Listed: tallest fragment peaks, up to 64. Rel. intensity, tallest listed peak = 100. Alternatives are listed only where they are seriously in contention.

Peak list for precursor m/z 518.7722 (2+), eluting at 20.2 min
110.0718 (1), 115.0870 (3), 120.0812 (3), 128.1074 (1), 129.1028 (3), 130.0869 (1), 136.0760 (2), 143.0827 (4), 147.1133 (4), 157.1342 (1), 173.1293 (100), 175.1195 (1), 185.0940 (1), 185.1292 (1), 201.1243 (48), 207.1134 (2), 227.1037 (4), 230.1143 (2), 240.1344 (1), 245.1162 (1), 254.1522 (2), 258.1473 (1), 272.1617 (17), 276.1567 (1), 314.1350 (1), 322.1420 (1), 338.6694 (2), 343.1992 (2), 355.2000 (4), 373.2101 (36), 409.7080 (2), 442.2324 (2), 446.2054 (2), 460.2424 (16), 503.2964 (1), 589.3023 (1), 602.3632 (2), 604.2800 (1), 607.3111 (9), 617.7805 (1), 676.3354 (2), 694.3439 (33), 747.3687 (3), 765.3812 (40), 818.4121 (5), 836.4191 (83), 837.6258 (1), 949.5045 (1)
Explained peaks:
147.11 → y1 +K
276.16 → y2 +E
373.21 → y3 +P
460.24 → y4 +S
607.31 → y5 +F
694.34 → y6 +S
765.38 → y7 +A
836.42 → y8 +A
949.50 → y9 +L
201.12 → b2 +SL
272.16 → b3 +A
343.20 → b4 +A
129.10 → y1-H2O
130.09 → y1-NH3
258.15 → y2-H2O
355.20 → y3-H2O
442.23 → y4-H2O
589.30 → y5-H2O
676.34 → y6-H2O
338.67 → y6-H2O^2
747.37 → y7-H2O
818.41 → y8-H2O
409.71 → y8-H2O^2
254.15 → b3-H2O
173.13 → a2
115.09 → AA-CO internal
143.08 → AA internal
157.13 → LA-CO internal
185.09 → SP internal
185.13 → LA internal
227.10 → PE internal
230.11 → AAS internal
314.14 → SPE internal
322.14 → SFS internal
120.08 → F immonium
Likeliest peptide: SLAASFSPEK (0.99)
PTMs: none
Monoisotopic mass: 1035.5237 Da
Error: +5.9 ppm
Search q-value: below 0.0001
Protein: Menaquinone reductase, molybdopterin-binding-like subunit (qrcB, Q72E84)
Position in protein: 293-302
Taxon: Nitratidesulfovibrio vulgaris
Precursor neutral mass: 1035.530 Da
Stretches of unproven order: none

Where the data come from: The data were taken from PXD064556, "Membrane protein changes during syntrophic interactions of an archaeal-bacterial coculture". The study's record names Nitratidesulfovibrio vulgaris str. Hildenborough and Methanococcus maripaludis S2. Enzymatic digestion was performed using trypsin. Recorded with HCD fragmentation (instrument: Orbitrap Exploris 480).